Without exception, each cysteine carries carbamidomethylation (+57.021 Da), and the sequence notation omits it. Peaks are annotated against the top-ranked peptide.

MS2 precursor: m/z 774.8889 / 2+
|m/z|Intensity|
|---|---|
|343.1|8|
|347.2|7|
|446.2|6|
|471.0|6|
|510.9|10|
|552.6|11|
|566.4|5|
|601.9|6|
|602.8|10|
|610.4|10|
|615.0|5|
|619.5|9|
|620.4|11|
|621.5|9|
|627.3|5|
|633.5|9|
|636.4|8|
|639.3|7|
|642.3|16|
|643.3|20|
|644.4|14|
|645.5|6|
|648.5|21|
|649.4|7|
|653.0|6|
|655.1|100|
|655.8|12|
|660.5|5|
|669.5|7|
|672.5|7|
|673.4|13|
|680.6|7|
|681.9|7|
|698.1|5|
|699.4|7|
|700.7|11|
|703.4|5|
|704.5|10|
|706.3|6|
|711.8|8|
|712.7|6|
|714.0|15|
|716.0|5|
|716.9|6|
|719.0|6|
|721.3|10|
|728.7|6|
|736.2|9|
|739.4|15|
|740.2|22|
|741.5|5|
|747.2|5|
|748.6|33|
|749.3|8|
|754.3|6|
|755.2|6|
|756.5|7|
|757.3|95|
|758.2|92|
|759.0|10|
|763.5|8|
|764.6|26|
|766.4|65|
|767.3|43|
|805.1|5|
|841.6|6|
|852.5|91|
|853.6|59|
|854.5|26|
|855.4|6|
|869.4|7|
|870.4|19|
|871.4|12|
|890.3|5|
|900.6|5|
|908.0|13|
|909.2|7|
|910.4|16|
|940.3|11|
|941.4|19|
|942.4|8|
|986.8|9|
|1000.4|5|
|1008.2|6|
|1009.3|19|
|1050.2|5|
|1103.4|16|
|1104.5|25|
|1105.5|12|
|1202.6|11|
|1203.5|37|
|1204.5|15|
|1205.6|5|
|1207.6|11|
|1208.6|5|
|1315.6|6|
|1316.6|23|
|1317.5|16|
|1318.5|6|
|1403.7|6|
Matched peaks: y(3) = 347.2, y(4) = 446.2, b(3) = 343.1, b(5) = 619.5, b(6) = 706.3, b(7) = 869.4, b(8) = 940.3, b(9) = 1103.4, b(10) = 1202.6, b(11) = 1315.6
Call: RADFESYAYVISK (0.90)
Modifications: none
Calculated mass: 1547.7620 Da
Explained intensity: 6%
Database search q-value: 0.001
Source protein: Small ribosomal subunit protein uS15c (CHLRE_17g731250v5, A0A2K3CQY8)
Neutral mass: 1547.763 Da

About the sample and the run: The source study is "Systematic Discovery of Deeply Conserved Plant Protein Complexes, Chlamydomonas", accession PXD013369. The sample originates from Chlamydomonas reinhardtii. Conditions of this sample: run type: fraction series; strain: UTEX 2337 (cell wall-less); material: whole cells; extract: nuclear extract (CelLytic PN kit); method: size exclusion fractionation (BioSep-SEC-s4000), Orbitrap Fusion; fraction: 14. The proteins had been digested by trypsin. Fragment tolerance: 0.5 m/z.